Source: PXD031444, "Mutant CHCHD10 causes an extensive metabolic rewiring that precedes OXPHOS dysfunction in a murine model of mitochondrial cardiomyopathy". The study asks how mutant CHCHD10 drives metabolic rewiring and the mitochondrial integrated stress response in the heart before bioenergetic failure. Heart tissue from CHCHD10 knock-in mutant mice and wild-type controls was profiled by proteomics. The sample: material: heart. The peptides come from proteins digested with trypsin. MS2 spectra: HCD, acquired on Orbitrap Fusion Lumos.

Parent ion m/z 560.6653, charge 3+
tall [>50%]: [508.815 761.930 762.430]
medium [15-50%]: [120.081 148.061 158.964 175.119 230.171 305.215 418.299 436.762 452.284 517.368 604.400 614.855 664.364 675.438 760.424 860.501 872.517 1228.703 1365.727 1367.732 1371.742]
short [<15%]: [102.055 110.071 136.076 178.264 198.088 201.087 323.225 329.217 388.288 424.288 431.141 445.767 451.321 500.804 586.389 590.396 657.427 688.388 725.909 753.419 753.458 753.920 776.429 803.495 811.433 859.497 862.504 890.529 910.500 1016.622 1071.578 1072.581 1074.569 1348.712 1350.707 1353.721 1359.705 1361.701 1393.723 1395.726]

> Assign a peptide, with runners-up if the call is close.
  [TMTpro]-FPDFVYK[TMTpro]R: 95%

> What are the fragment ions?
- y5^2, 508.815
- b3, 664.364
- b1, 452.284
- y7, 1228.703
- y7^2, 614.855
- y1, 175.119
- cleaved tag, 305.215
- Imm-F, 120.081
- b4, 811.433
- a1, 424.288
- Imm-Y, 136.076
- b5, 910.500
- y3-NH3, 753.458
- y5, 1016.622
- y2-NH3, 590.396